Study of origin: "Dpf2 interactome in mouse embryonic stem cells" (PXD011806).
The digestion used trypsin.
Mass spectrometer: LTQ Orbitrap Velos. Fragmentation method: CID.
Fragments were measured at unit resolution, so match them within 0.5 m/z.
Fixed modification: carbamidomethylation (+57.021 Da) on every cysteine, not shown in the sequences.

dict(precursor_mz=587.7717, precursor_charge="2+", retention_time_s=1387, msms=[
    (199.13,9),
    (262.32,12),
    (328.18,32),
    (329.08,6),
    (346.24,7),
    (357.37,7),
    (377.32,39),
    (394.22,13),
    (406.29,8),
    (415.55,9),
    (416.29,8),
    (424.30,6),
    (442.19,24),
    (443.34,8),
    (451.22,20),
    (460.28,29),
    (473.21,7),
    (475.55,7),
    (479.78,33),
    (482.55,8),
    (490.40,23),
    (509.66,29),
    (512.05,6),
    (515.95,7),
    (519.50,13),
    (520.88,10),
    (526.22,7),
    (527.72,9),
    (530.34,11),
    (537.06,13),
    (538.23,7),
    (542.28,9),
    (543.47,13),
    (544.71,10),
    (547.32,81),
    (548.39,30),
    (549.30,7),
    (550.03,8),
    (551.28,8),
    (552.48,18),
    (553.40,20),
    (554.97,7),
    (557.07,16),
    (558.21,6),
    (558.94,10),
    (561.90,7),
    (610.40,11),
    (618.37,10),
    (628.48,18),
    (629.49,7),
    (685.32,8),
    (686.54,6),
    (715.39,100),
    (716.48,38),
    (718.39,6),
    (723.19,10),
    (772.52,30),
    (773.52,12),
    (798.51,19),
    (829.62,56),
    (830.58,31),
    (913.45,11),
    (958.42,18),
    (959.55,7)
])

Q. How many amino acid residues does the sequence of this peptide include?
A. Residues: 12.

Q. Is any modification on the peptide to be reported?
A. Nope.

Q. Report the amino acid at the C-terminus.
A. Arginine, R.

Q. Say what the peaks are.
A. 262.32 = y2 | 377.32 = y3 | 490.40 = y4 | 547.32 = y5 | 618.37 = y6 | 715.39 = y7 | 772.52 = y8 | 829.62 = y9 | 415.55 = y9^2 | 958.42 = y10 | 479.78 = y10^2 | 346.24 = b3 | 460.28 = b5 | 628.48 = b7 | 685.32 = b8 | 798.51 = b9 | 913.45 = b10 | 473.21 = y4-NH3 | 199.13 = b2-H2O | 328.18 = b3-H2O | 442.19 = b5-H2O | 610.40 = b7-H2O | 530.34 = y5-NH3 or y11^2 | 443.34 = b5-H2O+i | 548.39 = y5+i | 629.49 = b7+i | 716.48 = y7+i | 773.52 = y8+i | 830.58 = y9+i | 959.55 = y10+i

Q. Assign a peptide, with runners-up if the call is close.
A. DTEGGPAGLDSR
Est. probability: 0.99